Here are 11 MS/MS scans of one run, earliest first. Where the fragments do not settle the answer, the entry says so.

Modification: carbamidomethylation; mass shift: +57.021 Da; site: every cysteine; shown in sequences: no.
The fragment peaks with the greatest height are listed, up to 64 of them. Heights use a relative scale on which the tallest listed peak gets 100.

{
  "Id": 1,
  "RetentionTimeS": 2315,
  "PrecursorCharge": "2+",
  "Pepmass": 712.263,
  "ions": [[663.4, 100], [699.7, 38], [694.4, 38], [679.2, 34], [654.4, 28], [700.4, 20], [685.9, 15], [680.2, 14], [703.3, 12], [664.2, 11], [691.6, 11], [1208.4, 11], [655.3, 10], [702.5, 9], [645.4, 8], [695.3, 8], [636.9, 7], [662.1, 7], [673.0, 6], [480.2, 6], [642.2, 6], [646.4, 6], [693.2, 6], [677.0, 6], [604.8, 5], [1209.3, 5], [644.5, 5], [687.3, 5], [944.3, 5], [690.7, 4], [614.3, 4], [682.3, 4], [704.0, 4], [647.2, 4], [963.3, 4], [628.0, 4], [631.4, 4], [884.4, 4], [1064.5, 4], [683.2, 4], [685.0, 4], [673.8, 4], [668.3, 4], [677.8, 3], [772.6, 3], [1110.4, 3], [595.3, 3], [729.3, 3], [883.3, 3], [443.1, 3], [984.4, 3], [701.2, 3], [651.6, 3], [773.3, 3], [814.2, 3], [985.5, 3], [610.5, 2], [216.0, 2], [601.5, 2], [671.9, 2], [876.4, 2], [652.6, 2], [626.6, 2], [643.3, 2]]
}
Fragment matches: 480.2 [y3 +WM(ox)K], 595.3 [y4 +D], 682.3 [y5 +S], 963.3 [y7 +S(ph)N], 1064.5 [y8 +T], 1208.4 [y10 +GS], 604.8 [y10²⁺], 216.0 [b2 +SQ], 944.3 [b9], 1110.4 [y10-H3PO4], 443.1 [b5-H2O], 663.4 [p-H3PO4²⁺], 703.3 [p-H2O²⁺], 1209.3 [y10 iso1]
Top hit: SQGSTS(ph)NSDWM(ox)K (doubtful); SQGSTSNS(ph)DWM(ox)K (doubtful); SQGS(ph)TSNSDWM(ox)K (doubtful); SQGST(ph)SNSDWM(ox)K (doubtful)
The peaks do not settle the modification site.

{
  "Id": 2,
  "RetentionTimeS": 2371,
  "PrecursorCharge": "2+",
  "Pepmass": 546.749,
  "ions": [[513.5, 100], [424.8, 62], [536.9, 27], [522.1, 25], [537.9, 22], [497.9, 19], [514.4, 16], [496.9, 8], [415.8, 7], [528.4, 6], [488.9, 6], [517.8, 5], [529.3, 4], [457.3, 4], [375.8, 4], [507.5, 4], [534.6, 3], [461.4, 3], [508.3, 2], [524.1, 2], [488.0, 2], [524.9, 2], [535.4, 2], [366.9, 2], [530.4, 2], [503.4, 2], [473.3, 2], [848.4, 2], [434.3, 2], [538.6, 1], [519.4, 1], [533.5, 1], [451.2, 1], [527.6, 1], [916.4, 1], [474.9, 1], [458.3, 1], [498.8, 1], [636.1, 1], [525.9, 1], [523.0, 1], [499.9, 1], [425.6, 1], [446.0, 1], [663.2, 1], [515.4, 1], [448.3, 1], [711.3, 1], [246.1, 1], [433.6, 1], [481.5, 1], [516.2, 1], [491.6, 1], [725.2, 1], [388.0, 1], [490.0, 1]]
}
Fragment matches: 457.3 [y4], 424.8 [y7²⁺ or b8-H3PO4²⁺], 497.9 [p-H3PO4²⁺], 458.3 [y4 iso1]
Top hit: FPHSS(ph)PNVK (leaning); FPHS(ph)SPNVK (doubtful)
The peaks do not settle the modification site.

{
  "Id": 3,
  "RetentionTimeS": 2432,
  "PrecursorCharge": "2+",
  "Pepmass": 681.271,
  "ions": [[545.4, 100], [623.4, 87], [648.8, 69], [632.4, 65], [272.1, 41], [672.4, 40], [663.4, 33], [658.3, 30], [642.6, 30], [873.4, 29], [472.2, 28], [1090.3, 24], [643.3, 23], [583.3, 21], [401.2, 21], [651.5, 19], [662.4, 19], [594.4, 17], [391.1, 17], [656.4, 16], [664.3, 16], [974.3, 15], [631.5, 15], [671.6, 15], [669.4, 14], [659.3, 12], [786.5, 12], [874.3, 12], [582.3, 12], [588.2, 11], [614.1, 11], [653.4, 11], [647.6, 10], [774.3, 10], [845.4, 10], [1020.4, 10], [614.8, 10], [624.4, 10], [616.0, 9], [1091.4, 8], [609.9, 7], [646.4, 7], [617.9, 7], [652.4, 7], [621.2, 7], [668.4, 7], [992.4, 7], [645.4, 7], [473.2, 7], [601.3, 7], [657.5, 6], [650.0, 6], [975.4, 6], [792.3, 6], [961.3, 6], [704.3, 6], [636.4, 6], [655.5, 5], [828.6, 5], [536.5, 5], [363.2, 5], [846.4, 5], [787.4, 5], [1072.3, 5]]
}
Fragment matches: 272.1 [y2 +PR], 401.2 [y3 +E], 472.2 [y4 +A], 601.3 [y5 +E], 658.3 [y6 +G], 786.5 [y7 +Q], 873.4 [y8 +S], 1020.4 [y9 +F], 594.4 [y10²⁺ +S(ph)], 704.3 [b6], 961.3 [b9 +GEA], 1090.3 [b10 +E], 583.3 [y5-H2O], 545.4 [y10-H3PO4²⁺], 391.1 [b4-H3PO4], 792.3 [b8-H3PO4], 992.4 [b10-H3PO4], 1072.3 [b10-H2O], 632.4 [p-H3PO4²⁺], 672.4 [p-H2O²⁺], 473.2 [y4 iso1], 659.3 [y6 iso1], 787.4 [y7 iso1], 874.3 [y8 iso1], 1091.4 [b10 iso1]
Top hit: SSS(ph)FSQGEAEPR (tentative); S(ph)SSFSQGEAEPR (doubtful); SS(ph)SFSQGEAEPR (doubtful)
The peaks do not settle the modification site.

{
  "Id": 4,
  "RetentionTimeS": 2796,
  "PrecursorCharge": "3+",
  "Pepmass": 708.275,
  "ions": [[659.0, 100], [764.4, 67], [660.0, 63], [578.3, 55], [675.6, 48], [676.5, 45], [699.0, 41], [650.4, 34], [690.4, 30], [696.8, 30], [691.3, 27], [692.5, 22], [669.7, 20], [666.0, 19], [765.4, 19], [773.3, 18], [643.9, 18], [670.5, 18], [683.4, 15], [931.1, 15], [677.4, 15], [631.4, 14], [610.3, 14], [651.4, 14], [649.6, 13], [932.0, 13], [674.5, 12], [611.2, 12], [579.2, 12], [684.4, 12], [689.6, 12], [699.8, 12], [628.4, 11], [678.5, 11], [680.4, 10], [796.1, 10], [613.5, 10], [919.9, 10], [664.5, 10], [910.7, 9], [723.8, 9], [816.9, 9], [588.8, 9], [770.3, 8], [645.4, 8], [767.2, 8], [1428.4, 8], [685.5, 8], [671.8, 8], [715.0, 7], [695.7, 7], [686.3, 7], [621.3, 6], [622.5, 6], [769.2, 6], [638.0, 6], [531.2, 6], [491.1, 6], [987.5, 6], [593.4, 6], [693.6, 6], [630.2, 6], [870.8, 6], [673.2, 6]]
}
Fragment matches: 491.1 [y4], 578.3 [y5 +S], 764.4 [y7 +SV], 680.4 [b12²⁺], 723.8 [b13²⁺ +S], 773.3 [b14²⁺ +V], 816.9 [b15²⁺ +S], 987.5 [y18-H2O²⁺], 631.4 [b12-H3PO4²⁺], 1428.4 [b13-H2O], 715.0 [b13-H2O²⁺], 675.6 [p-H3PO4³⁺], 579.2 [y5 iso1], 765.4 [y7 iso1]
Top hit: MLAESDDS(ph)GDEESVSQTDK (tentative); MLAES(ph)DDSGDEESVSQTDK (doubtful)
The peaks do not settle the modification site.

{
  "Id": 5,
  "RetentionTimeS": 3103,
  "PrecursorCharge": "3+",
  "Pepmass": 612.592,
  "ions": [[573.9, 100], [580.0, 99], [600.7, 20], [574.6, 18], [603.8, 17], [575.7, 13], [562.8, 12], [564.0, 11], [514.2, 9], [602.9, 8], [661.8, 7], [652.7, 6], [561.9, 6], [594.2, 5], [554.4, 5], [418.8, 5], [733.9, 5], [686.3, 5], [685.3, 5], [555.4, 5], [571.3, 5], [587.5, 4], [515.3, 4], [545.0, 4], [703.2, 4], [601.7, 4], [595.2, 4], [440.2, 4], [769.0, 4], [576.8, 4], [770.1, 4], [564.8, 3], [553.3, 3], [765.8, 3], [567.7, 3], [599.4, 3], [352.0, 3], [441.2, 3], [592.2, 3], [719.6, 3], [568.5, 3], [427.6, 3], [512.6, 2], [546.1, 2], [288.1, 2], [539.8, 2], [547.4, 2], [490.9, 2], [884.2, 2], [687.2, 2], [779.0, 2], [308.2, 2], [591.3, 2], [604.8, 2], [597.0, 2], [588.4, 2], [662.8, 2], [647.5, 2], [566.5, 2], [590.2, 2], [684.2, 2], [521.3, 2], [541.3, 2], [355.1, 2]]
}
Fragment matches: 288.1 [y2 +IR], 514.2 [y4 +PE], 352.0 [b3 +S(ph)PS], 580.0 [p-H3PO4³⁺], 515.3 [y4 iso1]
Top hit: S(ph)PSPPPDGS(ph)PAATPEIR (tentative); SPS(ph)PPPDGS(ph)PAATPEIR (tentative)
The peaks do not settle the modification site.

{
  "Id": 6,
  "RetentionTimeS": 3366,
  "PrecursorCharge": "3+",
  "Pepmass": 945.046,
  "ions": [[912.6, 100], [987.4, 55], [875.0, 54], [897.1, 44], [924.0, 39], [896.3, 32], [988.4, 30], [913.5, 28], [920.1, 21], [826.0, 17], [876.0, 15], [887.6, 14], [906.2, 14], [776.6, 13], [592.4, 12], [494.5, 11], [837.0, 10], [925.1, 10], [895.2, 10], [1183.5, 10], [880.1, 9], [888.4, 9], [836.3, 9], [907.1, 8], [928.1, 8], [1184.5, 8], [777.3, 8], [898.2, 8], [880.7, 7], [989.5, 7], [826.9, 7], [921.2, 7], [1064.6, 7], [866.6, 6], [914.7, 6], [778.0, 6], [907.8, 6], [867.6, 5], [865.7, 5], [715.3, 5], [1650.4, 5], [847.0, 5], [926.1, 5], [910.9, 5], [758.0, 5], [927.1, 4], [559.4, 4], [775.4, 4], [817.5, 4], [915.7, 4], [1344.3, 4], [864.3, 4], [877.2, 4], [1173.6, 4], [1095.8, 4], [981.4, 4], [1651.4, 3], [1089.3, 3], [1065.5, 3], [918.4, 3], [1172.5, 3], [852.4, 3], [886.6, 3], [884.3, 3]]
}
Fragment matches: 559.4 [y5], 775.4 [y7 +SE], 987.4 [y9 +PD], 494.5 [y9²⁺], 1183.5 [y11 +PV], 592.4 [y11²⁺], 836.3 [y15²⁺], 920.1 [y16²⁺ +S(ph)], 1173.6 [y20²⁺], 715.3 [b6], 1650.4 [b13], 924.0 [b15²⁺ +PV], 1344.3 [b23²⁺], 864.3 [b7-H2O], 981.4 [b17-H3PO4²⁺], 1089.3 [b19-H3PO4²⁺], 1172.5 [b20-H2O²⁺], 776.6 [b13-H3PO4²⁺ or y20-H2O³⁺], 826.0 [b13²⁺ or y21³⁺], 912.6 [p-H3PO4³⁺], 988.4 [y9 iso1], 1184.5 [y11 iso1], 1651.4 [b13 iso1]
Top hit: DENERAS(ph)LS(ph)PM(ox)DEPVPDSESPVEK (fairly confident)

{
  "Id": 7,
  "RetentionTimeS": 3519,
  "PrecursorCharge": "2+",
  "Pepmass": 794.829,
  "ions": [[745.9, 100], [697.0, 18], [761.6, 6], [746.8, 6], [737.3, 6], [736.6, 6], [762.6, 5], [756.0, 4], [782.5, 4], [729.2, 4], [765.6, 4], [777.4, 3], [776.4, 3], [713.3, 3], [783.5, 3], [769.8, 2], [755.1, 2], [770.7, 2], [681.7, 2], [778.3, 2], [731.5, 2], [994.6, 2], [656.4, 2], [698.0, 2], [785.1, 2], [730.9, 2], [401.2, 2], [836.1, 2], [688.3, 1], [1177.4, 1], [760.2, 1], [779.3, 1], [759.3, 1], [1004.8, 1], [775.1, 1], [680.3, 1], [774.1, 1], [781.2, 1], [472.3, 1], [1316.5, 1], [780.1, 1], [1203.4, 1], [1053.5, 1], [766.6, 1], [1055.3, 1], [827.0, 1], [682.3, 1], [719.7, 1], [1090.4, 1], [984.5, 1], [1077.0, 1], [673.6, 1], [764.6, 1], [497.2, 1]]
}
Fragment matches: 713.3 [y7], 782.5 [y8-H3PO4], 497.2 [b8-H3PO4], 1090.4 [b15-H3PO4], 1203.4 [b16-H3PO4], 1316.5 [b17-H3PO4], 745.9 [p-H3PO4²⁺]
Top hit: AGGGAGGS(ph)GGS(ph)GPSAILR (leaning); AGGGAGGS(ph)GGSGPS(ph)AILR (doubtful)
The peaks do not settle the modification site.

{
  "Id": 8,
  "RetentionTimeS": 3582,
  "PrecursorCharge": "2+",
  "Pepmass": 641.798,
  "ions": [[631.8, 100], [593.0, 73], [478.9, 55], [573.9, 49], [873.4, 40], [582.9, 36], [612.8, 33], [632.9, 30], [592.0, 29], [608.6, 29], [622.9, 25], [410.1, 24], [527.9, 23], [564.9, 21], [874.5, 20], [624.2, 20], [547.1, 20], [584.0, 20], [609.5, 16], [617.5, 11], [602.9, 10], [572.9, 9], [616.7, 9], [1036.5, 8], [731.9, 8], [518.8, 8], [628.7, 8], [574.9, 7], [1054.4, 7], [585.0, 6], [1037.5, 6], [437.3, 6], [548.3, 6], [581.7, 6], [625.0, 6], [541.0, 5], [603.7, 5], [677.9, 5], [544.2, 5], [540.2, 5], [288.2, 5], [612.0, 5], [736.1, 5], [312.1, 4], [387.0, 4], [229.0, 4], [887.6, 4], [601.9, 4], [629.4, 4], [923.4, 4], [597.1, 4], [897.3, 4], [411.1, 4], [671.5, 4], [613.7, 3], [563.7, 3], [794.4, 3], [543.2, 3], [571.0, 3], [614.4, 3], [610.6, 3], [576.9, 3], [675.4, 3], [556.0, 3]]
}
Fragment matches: 288.2 [y2 +LR], 547.1 [y4 +CV], 675.4 [y5 +Q], 873.4 [y7 +PT], 437.3 [y7²⁺], 1054.4 [y8 +T(ph)], 527.9 [y8²⁺], 229.0 [b2 +DL], 410.1 [b3 +T(ph)], 1036.5 [y8-H2O], 478.9 [y8-H3PO4²⁺], 518.8 [y8-H2O²⁺], 312.1 [b3-H3PO4], 897.3 [b8-H3PO4], 593.0 [p-H3PO4²⁺], 411.1 [b3 iso1], 548.3 [y4 iso1], 874.5 [y7 iso1]
Top hit: DLT(ph)PTQCVLR (confident)

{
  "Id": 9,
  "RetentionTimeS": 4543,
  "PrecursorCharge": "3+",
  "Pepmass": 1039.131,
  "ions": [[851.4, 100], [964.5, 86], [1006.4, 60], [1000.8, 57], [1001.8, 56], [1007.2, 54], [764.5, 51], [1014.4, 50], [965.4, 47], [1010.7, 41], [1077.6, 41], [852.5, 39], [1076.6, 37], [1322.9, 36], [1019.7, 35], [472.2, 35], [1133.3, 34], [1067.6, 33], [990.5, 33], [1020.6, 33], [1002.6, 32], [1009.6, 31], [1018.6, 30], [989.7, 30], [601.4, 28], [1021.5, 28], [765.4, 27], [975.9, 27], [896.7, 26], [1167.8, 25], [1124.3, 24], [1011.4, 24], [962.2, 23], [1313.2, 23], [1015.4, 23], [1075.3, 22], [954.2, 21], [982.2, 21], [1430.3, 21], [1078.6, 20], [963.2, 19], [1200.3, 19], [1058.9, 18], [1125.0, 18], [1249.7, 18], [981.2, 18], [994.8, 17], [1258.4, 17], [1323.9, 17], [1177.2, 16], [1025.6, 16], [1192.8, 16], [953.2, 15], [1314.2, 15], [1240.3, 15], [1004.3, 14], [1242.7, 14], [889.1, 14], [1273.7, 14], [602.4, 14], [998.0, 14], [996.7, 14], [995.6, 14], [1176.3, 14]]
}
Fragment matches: 472.2 [y4], 601.4 [y5 +E], 764.5 [y6 +Y], 851.4 [y7 +S], 964.5 [y8 +L], 1077.6 [y9 +I], 953.2 [y16²⁺], 1058.9 [y18²⁺ +DP], 1019.7 [b17²⁺], 1076.6 [b18²⁺ +I], 1133.3 [b19²⁺ +L], 1322.9 [b22²⁺ +SYE], 1067.6 [b18-H2O²⁺], 1273.7 [b22-H3PO4²⁺], 1006.4 [p-H3PO4³⁺], 602.4 [y5 iso1], 765.4 [y6 iso1], 852.5 [y7 iso1], 965.4 [y8 iso1], 1078.6 [y9 iso1]
Top hit: EQSEQETS(ph)DPERGQEDLILSYEPVTR (tentative); EQS(ph)EQETSDPERGQEDLILSYEPVTR (doubtful); EQSEQET(ph)SDPERGQEDLILSYEPVTR (doubtful)
The peaks do not settle the modification site.

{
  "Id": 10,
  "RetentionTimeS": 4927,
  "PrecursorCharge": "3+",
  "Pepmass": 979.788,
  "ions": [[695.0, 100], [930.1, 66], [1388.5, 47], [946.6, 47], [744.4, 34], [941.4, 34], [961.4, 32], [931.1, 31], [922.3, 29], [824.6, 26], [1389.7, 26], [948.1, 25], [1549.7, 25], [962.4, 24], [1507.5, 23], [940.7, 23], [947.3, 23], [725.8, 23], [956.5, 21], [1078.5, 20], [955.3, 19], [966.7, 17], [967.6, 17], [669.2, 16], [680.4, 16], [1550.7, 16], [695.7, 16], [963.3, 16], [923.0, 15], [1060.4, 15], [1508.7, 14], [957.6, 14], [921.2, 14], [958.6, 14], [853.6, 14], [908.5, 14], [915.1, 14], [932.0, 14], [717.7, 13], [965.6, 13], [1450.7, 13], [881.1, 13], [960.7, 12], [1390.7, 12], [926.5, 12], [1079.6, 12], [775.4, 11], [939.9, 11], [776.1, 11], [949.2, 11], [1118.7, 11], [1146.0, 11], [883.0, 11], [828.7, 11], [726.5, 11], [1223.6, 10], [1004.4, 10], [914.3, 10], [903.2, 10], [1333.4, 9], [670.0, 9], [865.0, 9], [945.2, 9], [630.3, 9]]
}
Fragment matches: 630.3 [y6], 1388.5 [y13], 695.0 [y13²⁺], 744.4 [y14²⁺ +V], 865.0 [y17²⁺ +GAL], 1450.7 [b14], 725.8 [b14²⁺], 1549.7 [b15 +V], 883.0 [b18-H3PO4²⁺], 775.4 [b15²⁺ or b16-H3PO4²⁺], 946.6 [p-H3PO4³⁺], 1389.7 [y13 iso1], 1550.7 [b15 iso1]
Top hit: QVS(ph)VTNDGSQLGALVPSECGDLSDPALK (tentative); QVSVT(ph)NDGSQLGALVPSECGDLSDPALK (doubtful); QVSVTNDGS(ph)QLGALVPSECGDLSDPALK (doubtful)
The peaks do not settle the modification site.

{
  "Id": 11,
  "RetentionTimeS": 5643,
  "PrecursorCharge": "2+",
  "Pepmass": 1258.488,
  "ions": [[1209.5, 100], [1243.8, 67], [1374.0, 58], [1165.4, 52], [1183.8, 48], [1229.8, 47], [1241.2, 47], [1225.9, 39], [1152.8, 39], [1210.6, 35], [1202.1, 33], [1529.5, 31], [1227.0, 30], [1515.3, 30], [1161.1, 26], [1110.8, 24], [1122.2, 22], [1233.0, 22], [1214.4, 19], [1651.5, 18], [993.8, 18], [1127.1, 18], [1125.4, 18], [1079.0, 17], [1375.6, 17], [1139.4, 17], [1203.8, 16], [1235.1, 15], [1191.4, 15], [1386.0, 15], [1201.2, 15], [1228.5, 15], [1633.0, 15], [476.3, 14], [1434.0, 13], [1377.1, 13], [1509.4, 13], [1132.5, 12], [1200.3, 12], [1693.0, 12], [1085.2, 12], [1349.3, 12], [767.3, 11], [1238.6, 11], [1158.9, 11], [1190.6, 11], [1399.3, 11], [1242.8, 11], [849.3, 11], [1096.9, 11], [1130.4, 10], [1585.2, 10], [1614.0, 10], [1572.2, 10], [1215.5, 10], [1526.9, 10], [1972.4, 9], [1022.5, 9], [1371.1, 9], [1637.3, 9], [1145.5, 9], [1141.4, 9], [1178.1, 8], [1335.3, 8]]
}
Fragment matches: 476.3 [y4], 849.3 [y7 +PLY], 1145.5 [y9 +ES(ph)], 1375.6 [y11 +DD], 1651.5 [y13 +FE], 1202.1 [y20²⁺], 1141.4 [b10], 1152.8 [y20-H3PO4²⁺], 767.3 [b8-H3PO4], 1238.6 [b11-H2O], 1228.5 [a11], 1209.5 [p-H3PO4²⁺]
Top hit: (ac)-ASGDDS(ph)PIFEDDES(ph)PLYSLEK (leaning); (ac)-AS(ph)GDDSPIFEDDES(ph)PLYSLEK (doubtful)
The peaks do not settle the modification site.

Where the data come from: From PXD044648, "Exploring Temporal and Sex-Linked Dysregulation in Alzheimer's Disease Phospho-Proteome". The sample was prepared from Mus musculus. Proteins were cut into peptides with trypsin. Precursors were fragmented using CID; instrument: LTQ Orbitrap Elite. The fragment scans are low resolution (about ±0.5 m/z).